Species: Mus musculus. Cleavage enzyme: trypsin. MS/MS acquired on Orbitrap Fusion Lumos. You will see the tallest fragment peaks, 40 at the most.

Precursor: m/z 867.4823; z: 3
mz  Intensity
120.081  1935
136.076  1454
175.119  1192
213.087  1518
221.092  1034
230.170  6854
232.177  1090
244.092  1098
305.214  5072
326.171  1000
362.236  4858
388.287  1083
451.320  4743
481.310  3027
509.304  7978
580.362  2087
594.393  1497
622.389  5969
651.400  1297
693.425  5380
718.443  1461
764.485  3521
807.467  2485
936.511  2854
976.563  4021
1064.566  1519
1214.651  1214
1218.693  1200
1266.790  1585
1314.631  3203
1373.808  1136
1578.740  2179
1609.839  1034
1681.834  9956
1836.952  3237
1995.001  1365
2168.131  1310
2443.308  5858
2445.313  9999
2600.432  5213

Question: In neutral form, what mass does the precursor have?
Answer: Evaluating 3 × (m/z − 1.00728) gives 2599.425 Da.

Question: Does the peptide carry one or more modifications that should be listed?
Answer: Yes. To be listed: a TMTpro tag on the N-terminus and a TMTpro tag on K18.

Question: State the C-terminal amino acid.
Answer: Lysine, i.e. K.

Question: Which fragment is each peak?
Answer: 451.32 (y1), 580.36 (y2), 651.40 (y3), 764.49 (y4), 976.56 (y6), 1373.81 (y10), 362.24 (b1), 509.30 (b2), 622.39 (b3), 693.43 (b4), 807.47 (b5), 936.51 (b6), 1064.57 (b7), 1836.95 (b14), 481.31 (a2), 594.39 (a3), 2600.43 (parent), 213.09 (int. PD), 221.09 (int. YG), 244.09 (int. NE), 326.17 (int. PDL), 120.08 (F immonium), 136.08 (Y immonium), 305.21 (whole tag)

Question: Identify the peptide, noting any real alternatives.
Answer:
  [TMTpro]-GFLANEQYGALRPDLAEK[TMTpro] (high)

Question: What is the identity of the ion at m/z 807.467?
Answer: m/z 807.467 is b5: the first 5 residues (GFLAN), charge 1+.

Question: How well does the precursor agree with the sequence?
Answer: Expected m/z 867.4825; deviation -0.2 ppm.

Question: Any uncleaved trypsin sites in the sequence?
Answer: None were missed.

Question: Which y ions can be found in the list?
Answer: y1, y2, y3, y4, y6 and y10.